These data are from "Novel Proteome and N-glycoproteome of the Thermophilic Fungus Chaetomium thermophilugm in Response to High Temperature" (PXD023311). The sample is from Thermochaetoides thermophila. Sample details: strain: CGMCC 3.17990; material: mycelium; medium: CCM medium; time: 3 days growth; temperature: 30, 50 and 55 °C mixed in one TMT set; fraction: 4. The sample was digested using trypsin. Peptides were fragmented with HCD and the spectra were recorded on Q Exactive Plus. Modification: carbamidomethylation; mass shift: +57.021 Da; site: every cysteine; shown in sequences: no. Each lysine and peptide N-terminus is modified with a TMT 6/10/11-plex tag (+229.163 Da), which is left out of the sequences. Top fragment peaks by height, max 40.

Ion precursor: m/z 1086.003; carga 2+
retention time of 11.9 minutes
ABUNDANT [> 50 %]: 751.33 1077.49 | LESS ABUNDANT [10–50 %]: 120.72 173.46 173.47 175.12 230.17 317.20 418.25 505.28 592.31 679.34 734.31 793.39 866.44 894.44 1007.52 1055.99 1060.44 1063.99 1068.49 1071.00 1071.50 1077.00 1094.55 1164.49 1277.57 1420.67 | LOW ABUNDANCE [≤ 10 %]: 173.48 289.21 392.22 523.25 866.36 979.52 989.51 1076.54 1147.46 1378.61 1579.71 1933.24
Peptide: STSSSNTLSPNDNNSSSSR (0.99)
PTMs: only the fixed ones | Monoisotopic mass: 2169.9937 Da | Taxon: Chaetomium thermophilum | Residues the ladder does not order: P10-N11
Peak labels:
mz,ion
175.12,y1
230.17,tag ion
289.21,a1
317.20,b1
418.25,b2
505.28,b3
523.25,y5
592.31,b4
679.34,b5
734.31,y7-NH3
751.33,y7
793.39,b6
866.36,y8
866.44,a7
894.44,b7
979.52,a8
989.51,b8-H2O
1007.52,b8
1060.44,y10-NH3
1076.54,b9-H2O
1077.00,p-H2O 2+
1077.49,p-NH3 2+
1094.55,b9
1147.46,y11-NH3
1164.49,y11
1277.57,y12
1378.61,y13
1420.67,b12
1579.71,y15